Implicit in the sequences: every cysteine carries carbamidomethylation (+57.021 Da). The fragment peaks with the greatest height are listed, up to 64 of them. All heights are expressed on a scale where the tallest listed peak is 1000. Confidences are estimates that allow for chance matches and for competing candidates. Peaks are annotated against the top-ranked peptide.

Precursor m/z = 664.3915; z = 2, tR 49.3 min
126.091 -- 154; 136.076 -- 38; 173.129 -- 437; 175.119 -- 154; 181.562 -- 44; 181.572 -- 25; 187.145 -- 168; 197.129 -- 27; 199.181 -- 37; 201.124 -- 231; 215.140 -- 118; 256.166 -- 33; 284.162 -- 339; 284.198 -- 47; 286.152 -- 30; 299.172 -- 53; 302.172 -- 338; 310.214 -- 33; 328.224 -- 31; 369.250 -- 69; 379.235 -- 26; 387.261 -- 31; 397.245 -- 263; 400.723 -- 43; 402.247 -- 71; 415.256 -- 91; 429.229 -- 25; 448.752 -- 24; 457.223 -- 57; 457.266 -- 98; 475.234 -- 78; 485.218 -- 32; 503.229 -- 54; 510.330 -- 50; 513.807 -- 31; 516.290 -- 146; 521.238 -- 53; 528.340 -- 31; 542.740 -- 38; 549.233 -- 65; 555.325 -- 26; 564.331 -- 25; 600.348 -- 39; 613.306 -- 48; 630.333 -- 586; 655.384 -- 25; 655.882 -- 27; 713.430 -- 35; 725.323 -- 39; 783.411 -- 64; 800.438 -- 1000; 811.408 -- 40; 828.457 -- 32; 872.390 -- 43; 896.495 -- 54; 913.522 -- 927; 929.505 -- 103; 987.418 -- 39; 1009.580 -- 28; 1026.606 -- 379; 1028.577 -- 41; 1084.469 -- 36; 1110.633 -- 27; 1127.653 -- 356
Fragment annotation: 175.119: y1 +R, 402.247: y3 +VQ, 516.290: y4 +N, 630.333: y5 +N, 800.438: y6 +K(ac), 400.723: y6++, 913.522: y7 +L, 457.266: y7++, 1026.606: y8 +L, 513.807: y8++, 1127.653: y9 +T, 564.331: y9++, 201.124: b2 +SL, 302.172: b3 +T, 415.256: b4 +L, 528.340: b5 +L, 286.152: y2-NH3, 613.306: y5-NH3, 783.411: y6-NH3, 896.495: y7-NH3, 448.752: y7-NH3++, 1009.580: y8-NH3, 1110.633: y9-NH3, 555.325: y9-H2O++, 284.162: b3-H2O, 397.245: b4-H2O, 510.330: b5-H2O, 173.129: a2, 387.261: a4, 655.384: precursor-H2O++, 655.882: precursor-NH3++, 187.145: LT-CO internal, 197.129: LT-H2O internal, 215.140: LT internal, 284.198: LK(ac) internal, 310.214: LTL-H2O internal, 328.224: LTL internal, 126.091: K(ac)-NH3 immonium
Candidates, best first:
* SLTLLK(ac)NNVQR [high]
Mods: acetylation on K6; Chemical formula: C57H102N18O18; Error: +4.9 ppm; Bonds covered: 8 of 10; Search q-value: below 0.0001; Source protein: Inosine-5'-monophosphate dehydrogenase 2 (IMD2, P38697); Observed mass: 1326.768 Da

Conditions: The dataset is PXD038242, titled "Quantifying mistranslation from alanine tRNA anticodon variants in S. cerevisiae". Origin (species): Saccharomyces cerevisiae. The study measures how much alanine is wrongly incorporated into yeast proteins when cells express one of 57 alanine tRNAs with altered anticodons. Each strain carries a single-copy plasmid with one tRNA variant under doxycycline induction, and the proteome is analysed by LC-MS/MS to detect substitutions of the codon-specified amino acid by alanine. Sample details: material: cells; medium: medium lacking leucine and uracil. Enzyme used for proteolysis: trypsin. Fragmentation was carried out by HCD, with Orbitrap Eclipse as the instrument.